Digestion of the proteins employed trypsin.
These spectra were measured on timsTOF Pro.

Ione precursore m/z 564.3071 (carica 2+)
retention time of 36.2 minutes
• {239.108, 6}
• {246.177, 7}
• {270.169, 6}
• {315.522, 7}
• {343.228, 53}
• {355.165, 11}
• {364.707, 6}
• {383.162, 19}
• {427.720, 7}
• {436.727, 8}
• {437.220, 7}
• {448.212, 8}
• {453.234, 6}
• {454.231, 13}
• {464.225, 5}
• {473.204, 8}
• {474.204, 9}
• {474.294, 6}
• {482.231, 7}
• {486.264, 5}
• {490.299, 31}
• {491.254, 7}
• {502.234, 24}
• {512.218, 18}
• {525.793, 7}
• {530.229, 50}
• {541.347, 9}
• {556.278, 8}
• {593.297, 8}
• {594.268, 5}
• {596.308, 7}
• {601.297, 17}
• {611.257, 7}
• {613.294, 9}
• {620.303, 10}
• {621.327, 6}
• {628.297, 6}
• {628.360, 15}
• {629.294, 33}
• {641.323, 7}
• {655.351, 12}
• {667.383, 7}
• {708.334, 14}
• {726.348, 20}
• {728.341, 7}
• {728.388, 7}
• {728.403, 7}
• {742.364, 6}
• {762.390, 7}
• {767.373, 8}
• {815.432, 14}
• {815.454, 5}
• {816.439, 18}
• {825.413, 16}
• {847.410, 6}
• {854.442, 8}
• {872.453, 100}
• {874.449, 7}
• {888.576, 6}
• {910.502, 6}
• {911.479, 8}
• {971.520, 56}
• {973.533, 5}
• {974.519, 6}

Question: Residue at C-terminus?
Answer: Lysine [K].

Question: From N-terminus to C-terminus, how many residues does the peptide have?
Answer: 10 amino acid residues.

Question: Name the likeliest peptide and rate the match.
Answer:
1. (+43.01)-IVGSTHFPVK: 90%

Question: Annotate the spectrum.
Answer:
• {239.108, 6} ?
• {246.177, 7} y2
• {270.169, 6} ?
• {315.522, 7} ?
• {343.228, 53} y3
• {355.165, 11} ?
• {364.707, 6} y6²⁺
• {383.162, 19} internal-GSTH
• {427.720, 7} y8-H2O²⁺
• {436.727, 8} y8²⁺
• {437.220, 7} ?
• {448.212, 8} ?
• {453.234, 6} ?
• {454.231, 13} ?
• {464.225, 5} ?
• {473.204, 8} ?
• {474.204, 9} ?
• {474.294, 6} ?
• {482.231, 7} ?
• {486.264, 5} y9²⁺
• {490.299, 31} y4
• {491.254, 7} b9²⁺
• {502.234, 24} ?
• {512.218, 18} ?
• {525.793, 7} ?
• {530.229, 50} ?
• {541.347, 9} ?
• {556.278, 8} ?
• {593.297, 8} ?
• {594.268, 5} ?
• {596.308, 7} ?
• {601.297, 17} ?
• {611.257, 7} ?
• {613.294, 9} ?
• {620.303, 10} b6-H2O
• {621.327, 6} ?
• {628.297, 6} ?
• {628.360, 15} ?
• {629.294, 33} ?
• {641.323, 7} ?
• {655.351, 12} ?
• {667.383, 7} ?
• {708.334, 14} ?
• {726.348, 20} ?
• {728.341, 7} ?
• {728.388, 7} ?
• {728.403, 7} y6
• {742.364, 6} ?
• {762.390, 7} ?
• {767.373, 8} b7-H2O
• {815.432, 14} y7
• {815.454, 5} ?
• {816.439, 18} ?
• {825.413, 16} ?
• {847.410, 6} ?
• {854.442, 8} y8-H2O
• {872.453, 100} y8
• {874.449, 7} ?
• {888.576, 6} ?
• {910.502, 6} ?
• {911.479, 8} ?
• {971.520, 56} y9
• {973.533, 5} ?
• {974.519, 6} ?

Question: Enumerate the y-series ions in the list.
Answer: y2, y3, y4, y6, y7, y8 and y9.

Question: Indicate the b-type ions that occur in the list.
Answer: b9.